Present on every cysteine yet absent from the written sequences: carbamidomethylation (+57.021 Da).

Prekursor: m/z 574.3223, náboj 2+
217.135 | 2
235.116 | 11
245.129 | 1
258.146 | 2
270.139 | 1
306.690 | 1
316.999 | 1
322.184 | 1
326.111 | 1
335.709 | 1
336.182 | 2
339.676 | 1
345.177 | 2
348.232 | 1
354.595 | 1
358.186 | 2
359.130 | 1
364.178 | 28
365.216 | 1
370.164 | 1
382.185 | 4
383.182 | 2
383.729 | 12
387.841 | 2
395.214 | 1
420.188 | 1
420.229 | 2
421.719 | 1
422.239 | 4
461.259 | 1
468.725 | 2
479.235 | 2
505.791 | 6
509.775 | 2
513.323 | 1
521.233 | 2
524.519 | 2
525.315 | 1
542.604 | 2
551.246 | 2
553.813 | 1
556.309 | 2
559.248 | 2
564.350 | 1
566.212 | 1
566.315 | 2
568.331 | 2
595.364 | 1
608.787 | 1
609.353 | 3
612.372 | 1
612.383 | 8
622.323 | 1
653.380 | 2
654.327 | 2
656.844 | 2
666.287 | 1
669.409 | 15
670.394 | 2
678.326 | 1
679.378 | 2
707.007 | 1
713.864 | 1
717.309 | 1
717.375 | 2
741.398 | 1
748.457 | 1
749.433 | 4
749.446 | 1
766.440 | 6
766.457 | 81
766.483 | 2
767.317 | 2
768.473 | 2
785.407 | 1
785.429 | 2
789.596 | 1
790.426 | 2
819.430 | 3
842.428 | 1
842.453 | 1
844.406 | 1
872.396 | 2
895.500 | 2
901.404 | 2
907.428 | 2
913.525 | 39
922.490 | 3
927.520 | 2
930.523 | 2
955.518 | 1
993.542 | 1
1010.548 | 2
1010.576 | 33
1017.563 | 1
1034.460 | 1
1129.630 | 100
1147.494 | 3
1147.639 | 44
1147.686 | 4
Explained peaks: 217.14: int(PF-CO) | 235.12: b2 | 245.13: int(PF) | 306.69: y6++ | 364.18: b3-H2O | 382.19: b3 | 383.73: y8++ | 421.72: b9-H2O++ | 422.24: int(PGPGL) | 479.24: b4 | 505.79: y10++ | 595.36: y6-NH3 | 612.38: y6 | 669.41: y7 | 749.43: y8-NH3 | 766.46: y8 | 785.41: b8-H2O | 842.43: b9-H2O | 913.53: y9 | 955.52: b10-H2O | 993.54: y10-NH3 | 1010.58: y10 | 1147.64: prec
Peptide candidates:
#1 HPFPGPGLGIR, very high
Elemental formula: C54H82N16O12
Mass error: +0.2 ppm
Matched intensity: 57%
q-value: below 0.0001
Protein: GMP synthase [glutamine-hydrolyzing] (guaA, A0A3M7LCH9)
Residues: 385-395
Taxon: Chryseobacterium nematophagum
Observed mass: 1146.630 Da
Order not fixed by the main ion series: P6-R11

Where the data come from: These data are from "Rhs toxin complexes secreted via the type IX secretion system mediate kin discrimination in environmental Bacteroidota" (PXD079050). The material is from Chryseobacterium nematophagum. Sample conditions: material: culture supernatant (secreted proteins); time: overnight culture; extract: TCA precipitation. Proteolysis: trypsin. For these measurements the instrument was timsTOF HT.